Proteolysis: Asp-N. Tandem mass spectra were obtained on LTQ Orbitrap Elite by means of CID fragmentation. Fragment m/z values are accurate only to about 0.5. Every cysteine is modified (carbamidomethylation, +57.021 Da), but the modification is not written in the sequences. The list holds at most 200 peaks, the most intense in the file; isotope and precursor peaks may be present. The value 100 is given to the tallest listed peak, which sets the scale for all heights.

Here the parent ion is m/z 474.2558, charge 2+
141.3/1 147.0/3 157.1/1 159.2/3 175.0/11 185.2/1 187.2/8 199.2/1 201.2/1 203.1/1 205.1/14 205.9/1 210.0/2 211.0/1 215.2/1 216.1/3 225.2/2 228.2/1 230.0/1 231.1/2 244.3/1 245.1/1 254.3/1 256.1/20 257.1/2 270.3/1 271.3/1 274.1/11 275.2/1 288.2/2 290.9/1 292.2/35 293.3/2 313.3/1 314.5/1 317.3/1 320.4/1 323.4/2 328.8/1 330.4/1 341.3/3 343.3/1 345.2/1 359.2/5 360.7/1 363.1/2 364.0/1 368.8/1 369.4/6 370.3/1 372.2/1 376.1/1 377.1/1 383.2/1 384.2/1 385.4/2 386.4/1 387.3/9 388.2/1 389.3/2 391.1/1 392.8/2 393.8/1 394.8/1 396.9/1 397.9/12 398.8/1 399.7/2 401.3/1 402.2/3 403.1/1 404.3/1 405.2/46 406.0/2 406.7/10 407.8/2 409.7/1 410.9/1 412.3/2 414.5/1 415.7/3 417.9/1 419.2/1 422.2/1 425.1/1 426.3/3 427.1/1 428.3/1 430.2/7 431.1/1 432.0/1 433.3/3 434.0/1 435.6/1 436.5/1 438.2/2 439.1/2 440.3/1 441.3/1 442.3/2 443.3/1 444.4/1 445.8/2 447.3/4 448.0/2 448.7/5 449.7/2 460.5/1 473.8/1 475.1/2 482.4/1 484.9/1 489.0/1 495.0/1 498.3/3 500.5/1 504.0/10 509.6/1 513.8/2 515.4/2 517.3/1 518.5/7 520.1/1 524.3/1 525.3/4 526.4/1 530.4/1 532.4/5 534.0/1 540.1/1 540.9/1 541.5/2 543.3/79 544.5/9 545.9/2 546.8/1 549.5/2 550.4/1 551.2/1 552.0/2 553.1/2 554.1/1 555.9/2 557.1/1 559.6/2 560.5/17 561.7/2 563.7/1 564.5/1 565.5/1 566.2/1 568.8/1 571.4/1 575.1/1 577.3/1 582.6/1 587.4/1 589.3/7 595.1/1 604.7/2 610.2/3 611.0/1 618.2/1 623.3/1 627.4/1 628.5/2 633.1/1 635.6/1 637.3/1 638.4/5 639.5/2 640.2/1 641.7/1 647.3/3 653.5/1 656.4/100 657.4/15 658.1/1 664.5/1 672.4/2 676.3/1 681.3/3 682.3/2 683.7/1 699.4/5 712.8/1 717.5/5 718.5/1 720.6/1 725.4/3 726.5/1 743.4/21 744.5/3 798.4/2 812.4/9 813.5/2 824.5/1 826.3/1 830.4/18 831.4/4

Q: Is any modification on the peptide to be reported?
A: No, none.

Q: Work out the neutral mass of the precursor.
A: By the relation M = (m/z − 1.00728) × 2, M is 946.497 Da.

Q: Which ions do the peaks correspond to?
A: 205.1 is y2 +SV, 292.2 is y3 +S, 405.2 is y4 +I, 589.3 is y6 +AI, 717.5 is y7 +K, 359.2 is b3 +DDK, 430.2 is b4 +A, 543.3 is b5 +I, 656.4 is b6 +I, 743.4 is b7 +S, 830.4 is b8 +S, 187.2 is y2-H2O, 274.1 is y3-H2O, 387.3 is y4-H2O, 699.4 is y7-H2O, 525.3 is b5-H2O, 638.4 is b6-H2O, 725.4 is b7-H2O, 812.4 is b8-H2O, 402.2 is a4, 388.2 is y4-H2O isotope, 406.0 is y4 isotope, 431.1 is b4 isotope, 526.4 is b5-H2O isotope, 639.5 is b6-H2O isotope, 657.4 is b6 isotope, 718.5 is y7 isotope, 726.5 is b7-H2O isotope, 744.5 is b7 isotope, 813.5 is b8-H2O isotope, 831.4 is b8 isotope

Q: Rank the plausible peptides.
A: DDKAIISSV (secure)

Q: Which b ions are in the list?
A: b3, b4, b5, b6, b7 and b8.